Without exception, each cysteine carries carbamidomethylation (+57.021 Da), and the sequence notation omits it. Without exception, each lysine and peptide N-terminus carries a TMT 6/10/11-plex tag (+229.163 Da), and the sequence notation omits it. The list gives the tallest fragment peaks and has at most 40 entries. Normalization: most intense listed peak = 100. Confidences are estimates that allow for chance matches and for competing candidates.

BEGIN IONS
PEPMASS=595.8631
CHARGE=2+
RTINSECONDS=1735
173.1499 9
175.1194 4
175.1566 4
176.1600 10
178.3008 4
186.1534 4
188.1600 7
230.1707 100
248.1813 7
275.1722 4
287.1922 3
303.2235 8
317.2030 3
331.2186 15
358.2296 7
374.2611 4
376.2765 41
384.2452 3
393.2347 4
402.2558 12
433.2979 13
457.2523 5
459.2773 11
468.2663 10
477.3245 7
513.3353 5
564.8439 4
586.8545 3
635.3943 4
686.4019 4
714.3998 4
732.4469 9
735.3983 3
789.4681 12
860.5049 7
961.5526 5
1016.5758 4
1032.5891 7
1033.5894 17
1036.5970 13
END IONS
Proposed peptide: TAGPGTTK
Estimated probability: 0.99
Modified residues: only the fixed ones; Precursor mass error: +3.7 ppm; Explained intensity: 61%; Bonds covered: 6 of 7; From protein: Microtubule-associated protein 1B (Map1b, P14873); Protein positions: 2332-2339; Taxon: Mus musculus; Measured neutral mass: 1189.712 Da; Peptide ends: one end was not made by the enzyme
Fragment ions: 230.1707 intact tag, 303.2235 a1, 331.2186 b1, 374.2611 a2, 376.2765 y1, 384.2452 b2-H2O, 402.2558 b2, 459.2773 b3, 477.3245 y2, 586.8545 precursor-H2O++, 635.3943 y4, 686.4019 a6, 714.3998 b6, 732.4469 y5, 789.4681 y6, 860.5049 y7

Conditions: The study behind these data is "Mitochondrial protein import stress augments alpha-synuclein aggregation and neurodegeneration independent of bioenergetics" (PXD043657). The sample derives from Mus musculus. Experimental condition: material: spinal cord, Triton X-100 insoluble fraction; extract: 0.5% Triton X-100 insoluble fraction. Proteins were cut into peptides with trypsin. Recorded on Orbitrap Fusion Lumos.